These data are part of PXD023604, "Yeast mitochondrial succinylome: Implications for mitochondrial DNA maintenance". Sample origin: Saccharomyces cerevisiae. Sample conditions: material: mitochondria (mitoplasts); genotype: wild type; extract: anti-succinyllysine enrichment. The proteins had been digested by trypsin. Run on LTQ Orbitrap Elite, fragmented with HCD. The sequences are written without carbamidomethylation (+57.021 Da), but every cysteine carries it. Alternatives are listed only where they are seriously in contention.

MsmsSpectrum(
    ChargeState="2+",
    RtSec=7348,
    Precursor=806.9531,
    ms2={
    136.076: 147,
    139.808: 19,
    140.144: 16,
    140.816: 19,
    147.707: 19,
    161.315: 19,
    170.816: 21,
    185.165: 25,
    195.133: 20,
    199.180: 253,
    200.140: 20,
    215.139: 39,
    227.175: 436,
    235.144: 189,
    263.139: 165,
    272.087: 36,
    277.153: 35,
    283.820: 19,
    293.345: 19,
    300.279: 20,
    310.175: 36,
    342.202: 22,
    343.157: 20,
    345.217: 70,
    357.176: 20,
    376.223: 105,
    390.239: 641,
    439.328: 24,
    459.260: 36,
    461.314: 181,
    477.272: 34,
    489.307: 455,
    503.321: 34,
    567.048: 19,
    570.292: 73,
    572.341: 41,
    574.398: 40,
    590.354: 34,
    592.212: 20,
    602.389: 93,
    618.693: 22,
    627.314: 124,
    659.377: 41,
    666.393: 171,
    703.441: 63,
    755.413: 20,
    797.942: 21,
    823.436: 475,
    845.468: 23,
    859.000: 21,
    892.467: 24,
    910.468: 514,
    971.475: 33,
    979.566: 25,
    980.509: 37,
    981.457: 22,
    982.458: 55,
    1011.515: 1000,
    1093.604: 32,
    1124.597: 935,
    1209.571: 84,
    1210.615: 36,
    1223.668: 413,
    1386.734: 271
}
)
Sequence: LLYVITSPVGPYYK (confidence 0.99)
Mass error: +0.3 ppm; Neutral mass: 1611.892 Da; Residues whose order the peaks leave open: P8-V9, P11-Y12, Y13-K14
Fragment ions:
1011.52,y9
1124.60,y10
390.24,b3
910.47,y8
823.44,y7
489.31,b4
227.18,b2
1223.67,y11
1386.73,y12
199.18,a2
235.14,int(YV-28)
461.31,a4
263.14,int(YV)
136.08,Y immonium
627.31,y5
376.22,int(LYV)
602.39,b5
570.29,y4
703.44,b6
574.40,a5
215.14,int(IT)
310.18,y2
277.15,int(LY)
477.27,int(YVIT)
797.94,precursor-18^2